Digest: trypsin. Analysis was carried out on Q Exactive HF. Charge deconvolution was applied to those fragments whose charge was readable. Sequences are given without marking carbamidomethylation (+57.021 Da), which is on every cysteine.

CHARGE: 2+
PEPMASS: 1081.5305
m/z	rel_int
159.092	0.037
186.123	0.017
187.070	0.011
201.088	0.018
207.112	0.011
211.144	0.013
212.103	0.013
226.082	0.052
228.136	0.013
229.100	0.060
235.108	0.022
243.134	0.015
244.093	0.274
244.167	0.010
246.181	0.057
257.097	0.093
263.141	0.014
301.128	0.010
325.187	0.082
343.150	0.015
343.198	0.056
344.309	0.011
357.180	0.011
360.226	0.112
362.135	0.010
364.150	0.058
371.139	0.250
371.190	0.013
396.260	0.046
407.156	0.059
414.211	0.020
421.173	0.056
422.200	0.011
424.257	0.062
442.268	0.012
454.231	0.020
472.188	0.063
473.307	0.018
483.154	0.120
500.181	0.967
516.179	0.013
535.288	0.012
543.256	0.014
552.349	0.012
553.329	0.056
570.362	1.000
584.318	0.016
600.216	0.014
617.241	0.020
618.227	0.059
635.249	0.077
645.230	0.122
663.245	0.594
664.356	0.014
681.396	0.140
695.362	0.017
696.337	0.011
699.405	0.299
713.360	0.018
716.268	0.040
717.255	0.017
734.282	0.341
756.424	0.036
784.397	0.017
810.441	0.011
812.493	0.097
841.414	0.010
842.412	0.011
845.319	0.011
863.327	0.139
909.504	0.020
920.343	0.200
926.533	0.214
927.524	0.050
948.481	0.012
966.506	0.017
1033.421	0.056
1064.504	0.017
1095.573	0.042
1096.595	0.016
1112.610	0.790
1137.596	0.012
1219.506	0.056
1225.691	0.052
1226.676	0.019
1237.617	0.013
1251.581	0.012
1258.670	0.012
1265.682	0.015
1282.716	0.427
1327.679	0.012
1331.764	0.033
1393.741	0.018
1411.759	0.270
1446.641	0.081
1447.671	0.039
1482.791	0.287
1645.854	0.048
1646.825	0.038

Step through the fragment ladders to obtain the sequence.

Since the precursor at m/z 1081.5305 has charge 2+, its neutral mass is 2161.046 Da.

y ladder, starting at 19.018 for water plus a proton, read from the C-terminus:
y2 246.181: +227.163 = tentatively K + V, order unknown
y3 360.226: +114.045 = N
y4 473.307: +113.081 = L/I
y5 570.362: +97.055 = P
y6 699.405: +129.043 = E
y7 812.493: +113.088 = L/I
y8 926.533: +114.040 = N
y9 1112.610: +186.077 = W
y10 1225.691: +113.081 = L/I
y11 1282.716: +57.025 = G
y12 1411.759: +129.043 = E
y13 1482.791: +71.032 = A
y14 1645.854: +163.063 = Y
Last y ion to whole peptide (MH+): 516.20 = a gap (residues unknown)

So far the sequence reads {516.20}YAEGLWNLEPLN{227.163}, with masses in place of the unread parts. Any L could be I.

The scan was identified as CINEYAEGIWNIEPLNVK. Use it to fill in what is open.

516.20: C[+57.0215]INE, 516.200 by calculation
227.163: VK, 227.163 by calculation
Total: 2161.051 Da calculated, 2161.046 Da from the precursor.

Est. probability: 99%
Annotated peaks: y2+ (246.181) | y3+ (360.226) | y4+ (473.307) | y5+ (570.362) | y6+ (699.405) | y7+ (812.493) | y8+ (926.533) | y9+ (1112.610) | y10+ (1225.691) | y11+ (1282.716) | y12+ (1411.759) | y13+ (1482.791) | y14+ (1645.854) | y3-NH3+ (343.198) | y5-NH3+ (553.329) | y6-H2O+ (681.396) | y8-NH3+ (909.504) | y9-NH3+ (1095.573) | y11-NH3+ (1265.682) | y12-H2O+ (1393.741) | b3-NH3+ (371.139) | b4-NH3+ (500.181) | b5-NH3+ (663.245) | b6-NH3+ (734.282) | b7-NH3+ (863.327) | b8-NH3+ (920.343) | b9-NH3+ (1033.421) | b10-NH3+ (1219.506) | b12-NH3+ (1446.641) | int(EG) (187.070) | int(AE) (201.088) | int(YA-CO) (207.112) | int(PL) (211.144) | int(NE-H2O) (226.082) | int(IN) (228.136) | int(YA) (235.108) | int(IE) (243.134) | int(NE) (244.093) | int(WN) (301.128) | int(PLN) (325.187) | int(INE) (357.180) | int(EYA) (364.150) | int(AEGI) (371.190) | int(NEY) (407.156) | int(IWN) (414.211) | int(YAEG) (421.173) | int(PLNV) (424.257) | int(NIEP) (454.231) | int(WNIE) (543.256) | Imm-W (159.092)